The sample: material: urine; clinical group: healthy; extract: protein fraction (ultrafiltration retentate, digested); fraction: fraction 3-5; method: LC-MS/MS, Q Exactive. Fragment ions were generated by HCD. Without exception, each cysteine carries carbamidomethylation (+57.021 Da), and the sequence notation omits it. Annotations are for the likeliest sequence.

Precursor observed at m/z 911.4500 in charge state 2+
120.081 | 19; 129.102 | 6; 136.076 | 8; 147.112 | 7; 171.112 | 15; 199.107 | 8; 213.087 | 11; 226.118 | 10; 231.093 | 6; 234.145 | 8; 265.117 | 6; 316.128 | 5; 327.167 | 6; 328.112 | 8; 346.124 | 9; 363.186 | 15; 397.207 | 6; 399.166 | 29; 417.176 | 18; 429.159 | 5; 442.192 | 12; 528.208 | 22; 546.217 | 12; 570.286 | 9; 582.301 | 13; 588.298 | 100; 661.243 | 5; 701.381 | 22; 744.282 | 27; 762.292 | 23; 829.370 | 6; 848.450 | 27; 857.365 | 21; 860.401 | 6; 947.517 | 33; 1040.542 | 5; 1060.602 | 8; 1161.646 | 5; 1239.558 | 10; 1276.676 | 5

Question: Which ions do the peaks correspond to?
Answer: 120.081 imm(F), 129.102 y1-H2O, 147.112 y1, 226.118 internal-PQ, 316.128 b3, 327.167 internal-PQT, 328.112 internal-TED-H2O, 346.124 internal-TED, 363.186 y3, 399.166 b4-H2O, 417.176 b4, 442.192 internal-PQTD, 528.208 b5-H2O, 546.217 b5, 570.286 y5-H2O, 588.298 y5, 661.243 b6, 701.381 y6, 744.282 b7-H2O, 762.292 b7, 848.450 y7, 857.365 b8-H2O, 947.517 y8, 1060.602 y9, 1161.646 y10, 1276.676 y11

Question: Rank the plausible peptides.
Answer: {"[Gln->pyro-Glu]-QGFTEDTIVFLPQTDK": 0.99}

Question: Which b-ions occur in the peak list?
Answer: b3, b4, b5, b6 and b7.

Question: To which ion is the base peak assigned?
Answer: At m/z 588.298 the ion is y5, which denotes the last 5 residues (PQTDK), charge 1+.

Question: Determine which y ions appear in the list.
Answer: y1, y3, y5, y6, y7, y8, y9, y10 and y11.

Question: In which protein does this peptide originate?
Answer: Prostaglandin-H2 D-isomerase (PTGDS, P41222), residues 170 to 185.